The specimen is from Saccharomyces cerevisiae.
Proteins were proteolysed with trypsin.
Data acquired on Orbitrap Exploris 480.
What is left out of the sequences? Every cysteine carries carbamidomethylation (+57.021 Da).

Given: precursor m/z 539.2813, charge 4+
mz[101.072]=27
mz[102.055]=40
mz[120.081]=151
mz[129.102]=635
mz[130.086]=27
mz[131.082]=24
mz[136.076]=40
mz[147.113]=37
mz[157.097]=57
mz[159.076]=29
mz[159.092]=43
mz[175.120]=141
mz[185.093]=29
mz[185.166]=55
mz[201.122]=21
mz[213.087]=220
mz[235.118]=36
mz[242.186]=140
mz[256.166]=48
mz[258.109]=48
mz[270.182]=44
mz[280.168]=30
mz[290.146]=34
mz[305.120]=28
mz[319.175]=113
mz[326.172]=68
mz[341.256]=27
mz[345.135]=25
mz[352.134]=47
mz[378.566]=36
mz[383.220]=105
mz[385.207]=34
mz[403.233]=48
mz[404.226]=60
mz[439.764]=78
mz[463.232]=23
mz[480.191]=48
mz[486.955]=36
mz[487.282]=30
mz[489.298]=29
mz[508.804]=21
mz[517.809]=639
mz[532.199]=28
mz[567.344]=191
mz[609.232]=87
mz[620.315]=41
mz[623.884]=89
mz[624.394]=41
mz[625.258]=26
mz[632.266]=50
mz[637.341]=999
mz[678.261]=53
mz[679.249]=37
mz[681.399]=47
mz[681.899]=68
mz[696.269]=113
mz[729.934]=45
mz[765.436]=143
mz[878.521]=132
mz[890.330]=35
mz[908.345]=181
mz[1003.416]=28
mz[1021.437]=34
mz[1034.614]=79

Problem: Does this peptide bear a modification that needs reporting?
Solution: Yes. To be listed: oxidation on M3.

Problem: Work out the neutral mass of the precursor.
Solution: Subtract 1.00728 from the m/z and multiply the result by 4: 2153.096 Da.

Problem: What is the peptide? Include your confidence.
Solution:
1. FGM(+15.99)QESPDLVGVLKPHIDR, 0.99

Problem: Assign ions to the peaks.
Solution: y1 = 175.120; y2 = 290.146; y3 = 403.233; y5 = 637.341; y5^2+ = 319.175; y6 = 765.436; y6^2+ = 383.220; y7 = 878.521; y7^2+ = 439.764; y8^2+ = 489.298; y9 = 1034.614; y9^2+ = 517.809; y10^2+ = 567.344; y10^3+ = 378.566; y11^2+ = 623.884; y12^2+ = 681.399; y13^2+ = 729.934; y13^3+ = 486.955; b3 = 352.134; b4 = 480.191; b5 = 609.232; b6 = 696.269; b8 = 908.345; b9 = 1021.437; y5-17 = 620.315; y9-18^2+ = 508.804; b6-64 = 632.266; b6-18 = 678.261; b6-17 = 679.249; b8-18 = 890.330; b9-18 = 1003.416; int VG-28 = 129.102; int VG = 157.097; int SP = 185.093; int PD = 213.087; int PH = 235.118; int LK = 242.186; int VGV = 256.166; int QE = 258.109; int LVG = 270.182; int PDL = 326.172; int VLK = 341.256; int DLVG = 385.207; int PHID = 463.232; imm(Q) = 101.072; imm(E) = 102.055; imm(F) = 120.081; y12^2+ M+1 = 681.899

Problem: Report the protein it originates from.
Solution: Reticulon-like protein 2 (RTN2, Q12443), residues 95 to 113.

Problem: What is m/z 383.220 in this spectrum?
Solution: The peak at m/z 383.220 is y6^2+: the last 6 residues (KPHIDR), charge 2+.